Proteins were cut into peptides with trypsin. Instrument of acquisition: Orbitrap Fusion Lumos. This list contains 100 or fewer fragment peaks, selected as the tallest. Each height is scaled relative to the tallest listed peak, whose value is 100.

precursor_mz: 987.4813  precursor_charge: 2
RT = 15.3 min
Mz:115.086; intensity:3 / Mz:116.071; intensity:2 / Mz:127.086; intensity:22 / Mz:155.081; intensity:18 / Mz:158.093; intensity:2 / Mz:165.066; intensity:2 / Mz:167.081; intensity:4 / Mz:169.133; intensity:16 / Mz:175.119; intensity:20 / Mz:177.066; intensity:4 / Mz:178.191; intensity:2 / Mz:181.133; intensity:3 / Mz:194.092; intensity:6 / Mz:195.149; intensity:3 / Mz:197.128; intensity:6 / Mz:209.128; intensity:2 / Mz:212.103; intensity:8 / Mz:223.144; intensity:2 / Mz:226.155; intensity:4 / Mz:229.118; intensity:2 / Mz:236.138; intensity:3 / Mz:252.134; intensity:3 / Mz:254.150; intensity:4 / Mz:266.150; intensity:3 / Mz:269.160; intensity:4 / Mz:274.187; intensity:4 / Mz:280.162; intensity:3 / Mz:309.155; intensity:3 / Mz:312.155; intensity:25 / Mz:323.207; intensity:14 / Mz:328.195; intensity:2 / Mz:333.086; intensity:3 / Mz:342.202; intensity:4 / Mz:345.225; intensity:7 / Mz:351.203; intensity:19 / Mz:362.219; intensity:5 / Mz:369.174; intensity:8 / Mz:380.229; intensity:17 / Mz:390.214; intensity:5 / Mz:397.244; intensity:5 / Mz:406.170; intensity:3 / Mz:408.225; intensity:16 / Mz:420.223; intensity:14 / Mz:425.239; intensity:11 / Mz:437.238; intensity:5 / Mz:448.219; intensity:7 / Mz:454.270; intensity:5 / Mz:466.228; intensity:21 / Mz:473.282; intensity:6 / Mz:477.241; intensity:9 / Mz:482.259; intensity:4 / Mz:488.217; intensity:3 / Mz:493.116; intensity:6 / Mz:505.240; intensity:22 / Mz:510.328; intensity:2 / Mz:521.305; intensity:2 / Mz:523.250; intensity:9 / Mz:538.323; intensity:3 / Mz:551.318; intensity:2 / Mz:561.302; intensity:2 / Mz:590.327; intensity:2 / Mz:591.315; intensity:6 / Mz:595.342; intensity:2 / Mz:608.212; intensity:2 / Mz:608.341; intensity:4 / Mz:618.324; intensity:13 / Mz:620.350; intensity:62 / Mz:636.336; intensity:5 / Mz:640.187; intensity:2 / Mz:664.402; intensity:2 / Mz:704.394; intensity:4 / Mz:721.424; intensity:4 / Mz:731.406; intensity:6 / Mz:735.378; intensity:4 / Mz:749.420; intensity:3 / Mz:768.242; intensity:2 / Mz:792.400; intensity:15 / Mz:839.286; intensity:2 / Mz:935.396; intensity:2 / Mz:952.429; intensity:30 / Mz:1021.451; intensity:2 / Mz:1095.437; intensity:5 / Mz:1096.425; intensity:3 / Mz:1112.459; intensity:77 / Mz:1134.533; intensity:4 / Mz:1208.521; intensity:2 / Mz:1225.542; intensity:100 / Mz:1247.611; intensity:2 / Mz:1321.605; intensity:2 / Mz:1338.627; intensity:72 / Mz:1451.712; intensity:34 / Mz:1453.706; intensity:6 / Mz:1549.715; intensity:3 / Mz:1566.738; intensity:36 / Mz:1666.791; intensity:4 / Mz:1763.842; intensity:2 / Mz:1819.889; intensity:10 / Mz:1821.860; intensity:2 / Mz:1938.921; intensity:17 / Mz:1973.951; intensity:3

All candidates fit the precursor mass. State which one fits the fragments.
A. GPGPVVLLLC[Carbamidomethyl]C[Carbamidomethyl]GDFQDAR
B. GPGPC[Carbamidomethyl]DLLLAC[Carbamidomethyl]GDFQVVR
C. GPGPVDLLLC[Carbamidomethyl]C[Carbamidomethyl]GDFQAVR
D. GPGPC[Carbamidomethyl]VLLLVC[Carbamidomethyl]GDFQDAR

Best fit: C
Per candidate, the matched b and y ions number 7 for A, 6 for B, 21 for C and 5 for D.

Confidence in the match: 0.99
Annotation:
* 127.086 = a2
* 155.081 = b2
* 158.093 = y1-NH3
* 169.133 = internal-PV-CO
* 175.119 = y1
* 194.092 = b3-H2O
* 197.128 = internal-PV
* 212.103 = b3
* 229.118 = internal-DL
* 252.134 = internal-PGP
* 254.150 = internal-GPV
* 274.187 = y2
* 309.155 = b4
* 312.155 = internal-PVD
* 328.195 = y3-NH3
* 333.086 = internal-C[Carbamidomethyl]GD
* 342.202 = internal-DLL
* 345.225 = y3
* 351.203 = internal-PGPV
* 369.174 = internal-GPVD
* 380.229 = a5
* 390.214 = b5-H2O
* 408.225 = b5
* 425.239 = internal-PVDL
* 466.228 = internal-PGPVD
* 473.282 = y4
* 493.116 = internal-C[Carbamidomethyl]C[Carbamidomethyl]GD
* 505.240 = b6-H2O
* 523.250 = b6
* 538.323 = internal-PVDLL
* 608.341 = a7
* 618.324 = b7-H2O
* 620.350 = y5
* 636.336 = b7
* 721.424 = a8
* 731.406 = b8-H2O
* 735.378 = y6
* 749.420 = b8
* 792.400 = y7
* 935.396 = y8-NH3
* 952.429 = y8
* 1095.437 = y9-NH3
* 1112.459 = y9
* 1208.521 = y10-NH3
* 1225.542 = y10
* 1321.605 = y11-NH3
* 1338.627 = y11
* 1451.712 = y12
* 1549.715 = y13-NH3
* 1566.738 = y13
* 1819.889 = y16
* 1973.951 = precursor